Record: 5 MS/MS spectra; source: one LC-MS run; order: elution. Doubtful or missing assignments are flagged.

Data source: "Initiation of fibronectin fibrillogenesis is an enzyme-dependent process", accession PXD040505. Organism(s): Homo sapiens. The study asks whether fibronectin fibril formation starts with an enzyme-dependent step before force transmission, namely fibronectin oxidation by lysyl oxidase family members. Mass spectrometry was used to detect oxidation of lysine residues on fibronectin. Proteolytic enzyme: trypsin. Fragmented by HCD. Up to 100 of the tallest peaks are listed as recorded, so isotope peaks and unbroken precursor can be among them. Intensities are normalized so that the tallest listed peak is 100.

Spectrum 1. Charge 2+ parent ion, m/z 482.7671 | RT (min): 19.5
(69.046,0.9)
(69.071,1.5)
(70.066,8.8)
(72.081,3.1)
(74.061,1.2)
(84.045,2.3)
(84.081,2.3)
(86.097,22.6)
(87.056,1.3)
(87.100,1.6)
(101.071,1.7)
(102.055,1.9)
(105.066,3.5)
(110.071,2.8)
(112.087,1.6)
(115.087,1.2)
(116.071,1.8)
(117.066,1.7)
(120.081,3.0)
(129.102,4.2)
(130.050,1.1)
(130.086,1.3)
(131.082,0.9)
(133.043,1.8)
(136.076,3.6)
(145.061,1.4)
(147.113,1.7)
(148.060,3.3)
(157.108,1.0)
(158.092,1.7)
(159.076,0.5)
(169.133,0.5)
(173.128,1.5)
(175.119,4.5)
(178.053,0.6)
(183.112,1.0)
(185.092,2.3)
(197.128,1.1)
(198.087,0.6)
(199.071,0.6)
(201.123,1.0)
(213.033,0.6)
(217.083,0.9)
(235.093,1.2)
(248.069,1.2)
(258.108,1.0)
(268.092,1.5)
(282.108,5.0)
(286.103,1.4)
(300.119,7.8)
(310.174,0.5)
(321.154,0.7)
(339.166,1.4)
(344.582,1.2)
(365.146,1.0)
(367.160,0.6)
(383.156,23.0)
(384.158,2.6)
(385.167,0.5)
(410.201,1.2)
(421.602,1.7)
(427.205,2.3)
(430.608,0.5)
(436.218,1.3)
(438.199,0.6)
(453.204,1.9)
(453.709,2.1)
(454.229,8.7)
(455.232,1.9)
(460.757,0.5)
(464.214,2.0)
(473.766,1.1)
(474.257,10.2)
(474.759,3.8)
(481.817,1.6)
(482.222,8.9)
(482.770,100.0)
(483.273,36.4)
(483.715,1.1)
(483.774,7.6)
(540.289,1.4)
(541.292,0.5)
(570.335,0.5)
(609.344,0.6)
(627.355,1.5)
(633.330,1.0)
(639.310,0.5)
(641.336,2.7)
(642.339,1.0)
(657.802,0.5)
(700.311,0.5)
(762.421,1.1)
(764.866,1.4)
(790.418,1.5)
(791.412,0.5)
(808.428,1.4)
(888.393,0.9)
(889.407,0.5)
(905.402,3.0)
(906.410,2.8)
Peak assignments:
- immonium T, 74.061
- immonium Q-NH3, 84.045
- immonium L/I, 86.097
- immonium L/I iso1, 87.100
- immonium Q, 101.071
- immonium R-NH3, 112.087
- immonium Y, 136.076
- y1-H2O, 157.108
- y1-NH3, 158.092
- y1, 175.119
- y2-NH3, 321.154
- parent-H2O²⁺, 473.766
- parent-NH3²⁺, 474.257
- parent-NH3²⁺ iso1, 474.759
- parent²⁺, 482.770
- parent²⁺ iso1, 483.273
- parent²⁺ iso2, 483.774
- b5, 570.335
- b6, 627.355
- a7, 762.421
- b7, 790.418
- y7, 808.428
Likeliest peptide: RAQITGYR, high, 95%
Theoretical neutral mass: 963.5250 Da
Share of listed intensity explained: 56%
Bond coverage: 4 of 7
Measured neutral mass: 963.520 Da
Residues the ladder does not order: A2-T5

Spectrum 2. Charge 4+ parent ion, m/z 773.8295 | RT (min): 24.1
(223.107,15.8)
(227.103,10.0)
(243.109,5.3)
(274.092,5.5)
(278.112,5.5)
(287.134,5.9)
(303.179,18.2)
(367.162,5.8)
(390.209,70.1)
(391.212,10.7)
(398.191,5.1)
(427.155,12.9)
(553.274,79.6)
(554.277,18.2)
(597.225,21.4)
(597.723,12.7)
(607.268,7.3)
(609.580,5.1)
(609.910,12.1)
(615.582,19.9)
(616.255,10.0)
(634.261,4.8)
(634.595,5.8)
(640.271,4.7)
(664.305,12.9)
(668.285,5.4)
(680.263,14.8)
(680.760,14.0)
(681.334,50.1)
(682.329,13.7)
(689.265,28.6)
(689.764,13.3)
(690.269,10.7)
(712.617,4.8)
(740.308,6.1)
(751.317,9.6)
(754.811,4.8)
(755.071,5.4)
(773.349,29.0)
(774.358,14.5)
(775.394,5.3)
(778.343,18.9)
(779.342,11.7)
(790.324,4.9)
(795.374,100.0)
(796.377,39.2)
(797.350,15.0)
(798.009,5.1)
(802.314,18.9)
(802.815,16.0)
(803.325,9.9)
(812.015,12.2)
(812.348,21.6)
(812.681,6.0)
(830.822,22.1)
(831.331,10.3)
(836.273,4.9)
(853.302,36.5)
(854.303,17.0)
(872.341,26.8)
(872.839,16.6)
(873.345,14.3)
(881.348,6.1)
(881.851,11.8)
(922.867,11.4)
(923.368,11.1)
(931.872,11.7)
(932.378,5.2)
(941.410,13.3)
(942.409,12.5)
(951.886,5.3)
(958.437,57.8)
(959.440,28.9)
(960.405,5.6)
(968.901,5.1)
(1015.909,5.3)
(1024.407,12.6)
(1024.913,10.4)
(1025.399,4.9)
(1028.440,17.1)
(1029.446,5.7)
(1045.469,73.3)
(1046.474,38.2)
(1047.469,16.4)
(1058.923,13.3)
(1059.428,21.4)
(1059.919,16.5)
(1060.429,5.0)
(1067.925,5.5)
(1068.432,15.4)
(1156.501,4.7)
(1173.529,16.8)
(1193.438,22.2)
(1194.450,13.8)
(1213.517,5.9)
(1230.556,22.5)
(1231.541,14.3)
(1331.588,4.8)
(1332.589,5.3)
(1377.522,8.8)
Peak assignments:
- internal EP, 227.103
- internal NQ, 243.109
- internal YN, 278.112
- internal TGQ, 287.134
- y2, 303.179
- y3, 390.209
- y3 iso1, 391.212
- y6²⁺, 398.191
- b6²⁺, 427.155
- y4, 553.274
- y4 iso1, 554.277
- b10²⁺, 597.225
- b10²⁺ iso1, 597.723
- y10-NH3²⁺, 607.268
- y5-NH3, 664.305
- b12-H2O²⁺, 680.263
- b12-H2O²⁺ iso1, 680.760
- y5, 681.334
- b12²⁺, 689.265
- b12²⁺ iso1, 689.764
- b12²⁺ iso2, 690.269
- y6-NH3, 778.343
- y6-NH3 iso1, 779.342
- y6, 795.374
- y6 iso1, 796.377
- b14²⁺, 802.314
- b14²⁺ iso1, 802.815
- b15²⁺, 830.822
- b15²⁺ iso1, 831.331
- b6-NH3, 836.273
- b6, 853.302
- b6 iso1, 854.303
- b16-H2O²⁺, 872.341
- b16-H2O²⁺ iso1, 872.839
- b16-H2O²⁺ iso2, 873.345
- b16²⁺, 881.348
- b16²⁺ iso1, 881.851
- b17-H2O²⁺, 922.867
- b17-H2O²⁺ iso1, 923.368
- b17²⁺, 931.872
- b17²⁺ iso1, 932.378
- y7-NH3, 941.410
- y7-NH3 iso1, 942.409
- y7, 958.437
- y7 iso1, 959.440
- b19-NH3²⁺, 1015.909
- b19²⁺, 1024.407
- b19²⁺ iso1, 1024.913
- y8-NH3, 1028.440
- y8-NH3 iso1, 1029.446
- y8, 1045.469
- y8 iso1, 1046.474
- y8 iso2, 1047.469
- b20-H2O²⁺, 1058.923
- b20-H2O²⁺ iso1, 1059.428
- b20²⁺, 1067.925
- y9-NH3, 1156.501
- y9, 1173.529
- b10, 1193.438
- b10 iso1, 1194.450
- y10-NH3, 1213.517
- y10, 1230.556
- y11, 1331.588
- y11 iso1, 1332.589
- b12, 1377.522
Likeliest peptide: C(triox)DNC(cam)RRPGGEPSPEGTTGQSYNQYSQR, moderate, 80%; else other, very low, 20%
Measured neutral mass: 3091.289 Da

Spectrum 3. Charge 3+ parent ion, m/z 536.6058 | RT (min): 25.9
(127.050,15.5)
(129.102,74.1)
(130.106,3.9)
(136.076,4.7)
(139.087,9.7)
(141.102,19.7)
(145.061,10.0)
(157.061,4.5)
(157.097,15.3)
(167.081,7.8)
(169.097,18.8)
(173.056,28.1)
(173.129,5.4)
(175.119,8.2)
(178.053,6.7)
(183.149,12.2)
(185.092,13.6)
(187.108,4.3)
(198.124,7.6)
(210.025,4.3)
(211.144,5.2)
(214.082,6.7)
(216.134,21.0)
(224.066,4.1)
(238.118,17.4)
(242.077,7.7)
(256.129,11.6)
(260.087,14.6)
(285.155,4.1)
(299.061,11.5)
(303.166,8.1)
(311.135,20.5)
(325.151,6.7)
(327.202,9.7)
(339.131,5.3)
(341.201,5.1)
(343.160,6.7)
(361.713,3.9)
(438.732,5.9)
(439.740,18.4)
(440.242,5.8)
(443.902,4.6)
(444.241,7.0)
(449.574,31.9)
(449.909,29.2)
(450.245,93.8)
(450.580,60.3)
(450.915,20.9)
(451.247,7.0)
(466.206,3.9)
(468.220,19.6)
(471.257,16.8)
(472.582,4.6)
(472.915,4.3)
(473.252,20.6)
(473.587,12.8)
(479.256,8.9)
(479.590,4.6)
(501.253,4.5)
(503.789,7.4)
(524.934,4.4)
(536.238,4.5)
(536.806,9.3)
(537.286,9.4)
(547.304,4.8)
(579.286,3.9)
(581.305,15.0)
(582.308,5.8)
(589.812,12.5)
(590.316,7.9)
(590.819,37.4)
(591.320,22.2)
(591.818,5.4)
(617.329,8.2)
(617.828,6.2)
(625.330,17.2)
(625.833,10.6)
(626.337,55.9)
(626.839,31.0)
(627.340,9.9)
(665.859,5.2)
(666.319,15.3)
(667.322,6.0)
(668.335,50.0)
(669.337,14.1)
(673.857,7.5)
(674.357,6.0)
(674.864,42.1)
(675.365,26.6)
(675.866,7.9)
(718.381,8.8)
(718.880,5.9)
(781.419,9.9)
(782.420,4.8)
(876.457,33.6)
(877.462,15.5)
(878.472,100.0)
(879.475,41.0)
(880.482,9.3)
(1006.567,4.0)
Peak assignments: none made
Likeliest peptide: no peptide assigned
Measured neutral mass: 1606.796 Da

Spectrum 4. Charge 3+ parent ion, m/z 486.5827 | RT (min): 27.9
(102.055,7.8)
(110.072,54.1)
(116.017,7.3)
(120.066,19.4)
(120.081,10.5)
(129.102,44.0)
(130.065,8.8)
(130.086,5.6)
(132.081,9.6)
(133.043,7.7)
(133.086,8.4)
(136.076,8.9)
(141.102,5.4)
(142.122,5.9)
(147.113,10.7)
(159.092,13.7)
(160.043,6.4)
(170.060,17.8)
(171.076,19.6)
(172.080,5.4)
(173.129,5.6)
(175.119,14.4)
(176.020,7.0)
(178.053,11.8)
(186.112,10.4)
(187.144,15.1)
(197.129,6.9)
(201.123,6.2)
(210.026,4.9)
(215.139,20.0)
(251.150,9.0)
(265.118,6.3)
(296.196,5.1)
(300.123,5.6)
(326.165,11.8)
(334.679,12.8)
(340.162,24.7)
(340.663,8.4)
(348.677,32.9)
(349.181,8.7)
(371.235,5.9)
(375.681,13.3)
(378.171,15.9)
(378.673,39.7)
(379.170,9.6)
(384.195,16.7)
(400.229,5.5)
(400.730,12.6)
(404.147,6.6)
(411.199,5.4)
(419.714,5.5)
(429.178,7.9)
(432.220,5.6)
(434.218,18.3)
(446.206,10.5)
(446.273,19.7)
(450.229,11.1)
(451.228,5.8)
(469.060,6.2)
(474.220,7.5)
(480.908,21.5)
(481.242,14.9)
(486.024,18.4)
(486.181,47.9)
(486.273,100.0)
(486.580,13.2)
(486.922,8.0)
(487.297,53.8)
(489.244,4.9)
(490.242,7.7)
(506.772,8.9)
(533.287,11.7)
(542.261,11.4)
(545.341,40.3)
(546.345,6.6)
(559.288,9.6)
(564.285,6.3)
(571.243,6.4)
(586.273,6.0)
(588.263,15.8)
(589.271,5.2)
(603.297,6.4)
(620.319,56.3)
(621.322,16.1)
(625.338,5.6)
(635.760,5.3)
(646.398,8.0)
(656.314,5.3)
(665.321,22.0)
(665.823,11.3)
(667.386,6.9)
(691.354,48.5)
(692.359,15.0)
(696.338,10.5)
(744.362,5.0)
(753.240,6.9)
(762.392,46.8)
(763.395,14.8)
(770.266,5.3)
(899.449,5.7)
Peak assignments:
- immonium H, 110.072
- immonium C(cam), 133.043
- immonium W, 159.092
- y1, 175.119
- internal LH, 251.150
- b5-NH3²⁺, 340.162
- b5-NH3²⁺ iso1, 340.663
- b5²⁺, 348.677
- b5²⁺ iso1, 349.181
- b6-NH3²⁺, 375.681
- b6²⁺, 384.195
- b7-NH3²⁺, 411.199
- b7²⁺, 419.714
- b3-NH3, 429.178
- y3, 434.218
- b3, 446.206
- y8²⁺, 450.229
- parent-NH3³⁺, 480.908
- parent-NH3³⁺ iso1, 481.242
- parent³⁺, 486.580
- y9²⁺, 506.772
- y4, 533.287
- b4-NH3, 542.261
- b4, 559.288
- y10²⁺, 564.285
- y5-NH3, 603.297
- y5, 620.319
- y5 iso1, 621.322
- y11-H2O²⁺, 656.314
- y11²⁺, 665.321
- y11²⁺ iso1, 665.823
- y6, 691.354
- y6 iso1, 692.359
- y7, 762.392
- y7 iso1, 763.395
- y8, 899.449
Likeliest peptide: KW(ox)DLHAASVVC(cam)R, high, 90%
Theoretical neutral mass: 1456.7245 Da
Share of listed intensity explained: 42%
Bond coverage: 10 of 11
Measured neutral mass: 1456.726 Da
Residues the ladder does not order: V10-C11

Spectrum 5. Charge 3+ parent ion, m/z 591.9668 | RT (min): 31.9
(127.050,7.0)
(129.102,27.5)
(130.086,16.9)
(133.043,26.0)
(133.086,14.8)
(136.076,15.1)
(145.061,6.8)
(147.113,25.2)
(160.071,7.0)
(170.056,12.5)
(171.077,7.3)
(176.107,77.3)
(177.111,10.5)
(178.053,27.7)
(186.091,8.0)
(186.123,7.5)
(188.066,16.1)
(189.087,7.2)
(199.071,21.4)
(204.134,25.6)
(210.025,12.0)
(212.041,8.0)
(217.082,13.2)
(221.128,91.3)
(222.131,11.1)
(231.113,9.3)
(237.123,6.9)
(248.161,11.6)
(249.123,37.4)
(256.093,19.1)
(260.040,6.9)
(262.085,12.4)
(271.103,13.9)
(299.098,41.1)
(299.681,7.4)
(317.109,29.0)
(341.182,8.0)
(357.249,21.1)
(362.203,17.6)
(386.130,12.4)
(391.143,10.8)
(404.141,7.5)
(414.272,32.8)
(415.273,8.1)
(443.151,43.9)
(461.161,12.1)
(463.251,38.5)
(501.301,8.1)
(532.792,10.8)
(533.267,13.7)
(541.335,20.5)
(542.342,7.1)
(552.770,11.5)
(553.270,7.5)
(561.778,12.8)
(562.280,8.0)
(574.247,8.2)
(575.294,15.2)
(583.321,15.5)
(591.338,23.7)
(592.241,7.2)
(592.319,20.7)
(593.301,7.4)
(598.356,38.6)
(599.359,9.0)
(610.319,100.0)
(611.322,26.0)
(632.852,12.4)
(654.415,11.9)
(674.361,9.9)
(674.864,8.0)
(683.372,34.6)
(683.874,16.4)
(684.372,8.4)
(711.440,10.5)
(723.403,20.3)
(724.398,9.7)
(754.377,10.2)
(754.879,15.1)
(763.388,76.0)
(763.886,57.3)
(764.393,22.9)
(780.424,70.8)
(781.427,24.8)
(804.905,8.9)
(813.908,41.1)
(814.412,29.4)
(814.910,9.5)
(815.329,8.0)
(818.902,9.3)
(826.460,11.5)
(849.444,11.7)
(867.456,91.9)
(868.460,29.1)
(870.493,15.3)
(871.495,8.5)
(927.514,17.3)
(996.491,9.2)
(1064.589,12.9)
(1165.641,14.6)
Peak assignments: none made
Likeliest peptide: no peptide assigned
Measured neutral mass: 1772.879 Da